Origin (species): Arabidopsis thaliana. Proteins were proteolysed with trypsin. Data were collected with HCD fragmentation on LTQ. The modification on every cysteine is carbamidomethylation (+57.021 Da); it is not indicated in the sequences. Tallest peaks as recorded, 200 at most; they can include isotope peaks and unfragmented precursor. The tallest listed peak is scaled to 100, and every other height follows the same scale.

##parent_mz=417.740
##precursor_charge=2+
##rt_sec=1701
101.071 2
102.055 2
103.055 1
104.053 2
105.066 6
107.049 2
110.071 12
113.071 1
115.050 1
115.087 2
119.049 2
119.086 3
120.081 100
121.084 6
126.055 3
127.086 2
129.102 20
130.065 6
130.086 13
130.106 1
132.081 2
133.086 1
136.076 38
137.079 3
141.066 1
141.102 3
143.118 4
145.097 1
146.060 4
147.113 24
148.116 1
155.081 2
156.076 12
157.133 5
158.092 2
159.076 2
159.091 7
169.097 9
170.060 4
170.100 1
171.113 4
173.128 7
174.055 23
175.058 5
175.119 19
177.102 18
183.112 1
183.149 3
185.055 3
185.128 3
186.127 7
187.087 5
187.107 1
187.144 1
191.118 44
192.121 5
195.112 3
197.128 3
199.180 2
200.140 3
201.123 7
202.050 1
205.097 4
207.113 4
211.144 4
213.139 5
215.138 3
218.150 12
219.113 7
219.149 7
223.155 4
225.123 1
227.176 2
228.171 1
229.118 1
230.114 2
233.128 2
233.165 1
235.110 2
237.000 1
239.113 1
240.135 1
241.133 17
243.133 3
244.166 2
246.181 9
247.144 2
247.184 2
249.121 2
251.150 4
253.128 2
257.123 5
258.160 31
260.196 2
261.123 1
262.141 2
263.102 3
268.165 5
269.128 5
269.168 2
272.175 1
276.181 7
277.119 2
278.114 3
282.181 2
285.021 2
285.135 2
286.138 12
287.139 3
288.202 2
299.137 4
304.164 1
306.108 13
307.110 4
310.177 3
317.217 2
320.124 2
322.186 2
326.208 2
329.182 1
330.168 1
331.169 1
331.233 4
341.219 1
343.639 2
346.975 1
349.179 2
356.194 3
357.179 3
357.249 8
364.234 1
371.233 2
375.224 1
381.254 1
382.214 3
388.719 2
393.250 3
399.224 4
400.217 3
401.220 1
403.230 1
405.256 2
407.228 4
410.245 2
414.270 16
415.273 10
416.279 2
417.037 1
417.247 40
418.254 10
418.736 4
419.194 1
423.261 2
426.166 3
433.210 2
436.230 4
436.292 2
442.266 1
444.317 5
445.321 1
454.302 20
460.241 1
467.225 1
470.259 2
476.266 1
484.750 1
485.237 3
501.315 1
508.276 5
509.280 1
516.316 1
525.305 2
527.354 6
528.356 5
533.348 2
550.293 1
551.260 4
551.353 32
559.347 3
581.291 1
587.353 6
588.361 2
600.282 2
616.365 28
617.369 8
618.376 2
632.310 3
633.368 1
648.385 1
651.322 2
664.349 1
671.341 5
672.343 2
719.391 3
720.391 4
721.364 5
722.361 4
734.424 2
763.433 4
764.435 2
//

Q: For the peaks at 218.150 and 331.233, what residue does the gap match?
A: For a gap of 113.083, the match is leucine or isoleucine (L/I), with residue mass 113.084.

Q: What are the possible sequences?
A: AFGDLIAK [0.99]

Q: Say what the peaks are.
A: 147.11 (y1), 218.15 (y2), 331.23 (y3), 444.32 (y4), 559.35 (y5), 616.37 (y6), 763.43 (y7), 219.11 (b2), 129.10 (y1-H2O), 130.09 (y1-NH3), 200.14 (y2-H2O), 201.12 (y2-NH3), 191.12 (a2), 286.14 (internal GDL), 320.12 (internal FGD), 399.22 (internal GDLI), 433.21 (internal FGDL), 120.08 (Imm-F), 121.08 (Imm-F M+1), 130.11 (y1-H2O M+1), 148.12 (y1 M+1), 192.12 (a2 M+1), 287.14 (internal GDL M+1), 445.32 (y4 M+1), 617.37 (y6 M+1), 618.38 (y6 M+2), 764.44 (y7 M+1)

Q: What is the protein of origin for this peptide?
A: Small ribosomal subunit protein uS9m (RPS9M, Q8L6Z4), residues 231 to 238 (not unique: other genes encoding it, 1).

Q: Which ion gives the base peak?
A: m/z 120.081 is labelled Imm-F, which refers to the immonium ion of phenylalanine.

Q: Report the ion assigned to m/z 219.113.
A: At m/z 219.113 the ion is b2, which denotes the first 2 residues (AF), charge 1+.